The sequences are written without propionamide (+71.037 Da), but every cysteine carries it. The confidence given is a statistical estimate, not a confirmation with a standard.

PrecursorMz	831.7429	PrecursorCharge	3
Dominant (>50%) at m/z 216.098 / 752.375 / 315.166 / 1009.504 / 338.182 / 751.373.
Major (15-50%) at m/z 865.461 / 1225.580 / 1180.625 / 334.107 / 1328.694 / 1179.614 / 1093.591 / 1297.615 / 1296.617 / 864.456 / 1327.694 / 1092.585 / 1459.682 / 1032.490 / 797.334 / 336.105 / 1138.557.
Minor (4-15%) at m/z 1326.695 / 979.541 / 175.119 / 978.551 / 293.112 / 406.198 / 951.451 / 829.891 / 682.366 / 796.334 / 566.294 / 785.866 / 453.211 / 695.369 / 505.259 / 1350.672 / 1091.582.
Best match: TLTSFERDAM(ox)FSNLIGQLDYR
Chance of being right: 90%
Modifications: oxidation on M10; Formula: C109H169N29O36S; Calculated monoisotopic mass: 2492.2006 Da; Share of listed intensity explained: 18%; Observed mass: 2492.207 Da; Residues whose order the peaks leave open: T1-R7, D8-S12, N13-L14, G16-Q17
Interpreted peaks:
175.119,y_1
338.182,y_2
453.211,y_3
566.294,y_4
751.373,y_6
864.456,y_7
1091.582,y_9
829.891,y_14^2

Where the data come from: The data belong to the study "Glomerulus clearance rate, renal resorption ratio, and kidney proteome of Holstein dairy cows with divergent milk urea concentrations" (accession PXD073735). Organism: Bos taurus. Sample details: strain: German Holstein; material: kidney cortex and medulla; medium: total mixed ration, 15% crude protein. Digestion: trypsin. Spectra from Q Exactive HF.